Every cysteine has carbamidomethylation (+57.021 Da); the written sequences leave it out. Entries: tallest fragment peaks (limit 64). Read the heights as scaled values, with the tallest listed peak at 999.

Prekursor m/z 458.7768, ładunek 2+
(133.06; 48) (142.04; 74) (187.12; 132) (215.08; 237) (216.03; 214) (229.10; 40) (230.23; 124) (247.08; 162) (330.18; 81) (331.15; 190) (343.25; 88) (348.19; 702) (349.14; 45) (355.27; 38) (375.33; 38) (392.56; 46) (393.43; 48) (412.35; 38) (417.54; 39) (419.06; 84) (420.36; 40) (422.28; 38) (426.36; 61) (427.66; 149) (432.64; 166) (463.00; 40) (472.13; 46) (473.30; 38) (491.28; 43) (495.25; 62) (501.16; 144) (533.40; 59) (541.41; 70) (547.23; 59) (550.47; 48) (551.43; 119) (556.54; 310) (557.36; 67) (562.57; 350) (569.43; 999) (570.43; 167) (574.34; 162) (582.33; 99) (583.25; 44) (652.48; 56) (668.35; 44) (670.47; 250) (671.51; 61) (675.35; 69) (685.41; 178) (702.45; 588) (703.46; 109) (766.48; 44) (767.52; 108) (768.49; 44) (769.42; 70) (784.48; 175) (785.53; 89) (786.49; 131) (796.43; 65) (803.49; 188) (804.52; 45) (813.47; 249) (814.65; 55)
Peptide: LTKIITNN - very strong
Elemental formula: C40H73N11O13; Monoisotopic mass: 915.5389 Da; Precursor mass error: +0.1 ppm; Share of listed intensity explained: 62%; Precursor neutral mass: 915.539 Da; Residues whose order the peaks leave open: none
Interpreted peaks:
m/z 133.06: y(1)
m/z 187.12: a(2)
m/z 215.08: b(2)
m/z 229.10: y(2)-H2O
m/z 247.08: y(2)
m/z 330.18: y(3)-H2O
m/z 331.15: y(3)-NH3
m/z 343.25: b(3)
m/z 348.19: y(3)
m/z 541.41: a(5)
m/z 551.43: b(5)-H2O
m/z 569.43: b(5)
m/z 570.43: b(5) M+1
m/z 574.34: y(5)
m/z 652.48: b(6)-H2O
m/z 670.47: b(6)
m/z 671.51: b(6) M+1
m/z 685.41: y(6)-NH3
m/z 702.45: y(6)
m/z 703.46: y(6) M+1
m/z 766.48: b(7)-H2O
m/z 767.52: b(7)-NH3
m/z 768.49: b(7)-NH3 M+1
m/z 784.48: b(7)
m/z 785.53: b(7) M+1
m/z 786.49: y(7)-NH3
m/z 803.49: y(7)
m/z 804.52: y(7) M+1

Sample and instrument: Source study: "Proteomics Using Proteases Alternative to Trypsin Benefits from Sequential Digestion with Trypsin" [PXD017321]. Species of origin: Schizosaccharomyces pombe OY26. The spectra come from LTQ Orbitrap Elite, and fragmentation was by CID. Expect fragment mass errors of up to 0.5 m/z.